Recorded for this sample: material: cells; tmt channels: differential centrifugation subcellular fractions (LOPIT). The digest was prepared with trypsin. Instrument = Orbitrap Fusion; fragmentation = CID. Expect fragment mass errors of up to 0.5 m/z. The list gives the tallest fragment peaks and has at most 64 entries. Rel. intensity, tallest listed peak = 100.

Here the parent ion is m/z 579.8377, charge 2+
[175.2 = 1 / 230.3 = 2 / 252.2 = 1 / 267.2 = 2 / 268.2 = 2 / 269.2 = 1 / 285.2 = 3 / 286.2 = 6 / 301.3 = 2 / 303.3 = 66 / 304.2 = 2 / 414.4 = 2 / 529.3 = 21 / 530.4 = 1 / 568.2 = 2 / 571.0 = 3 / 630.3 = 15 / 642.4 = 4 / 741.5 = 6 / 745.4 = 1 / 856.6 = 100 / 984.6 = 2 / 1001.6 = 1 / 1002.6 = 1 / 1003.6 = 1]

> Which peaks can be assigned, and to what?
175.2: y1, 285.2: y2-H2O, 286.2: y2-NH3, 301.3: b1, 303.3: y2, 414.4: b2, 529.3: b3, 530.4: b3 isotope, 571.0: p-H2O(2+), 630.3: y5, 642.4: b4, 741.5: b5, 856.6: b6, 984.6: b7

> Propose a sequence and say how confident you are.
(+229.16)-ALDLVDQR
Match confidence: near certain

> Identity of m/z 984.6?
At m/z 984.6: b7, corresponding to the first 7 residues (ALDLVDQ), charge 1+.

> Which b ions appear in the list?
b1, b2, b3, b4, b5, b6 and b7.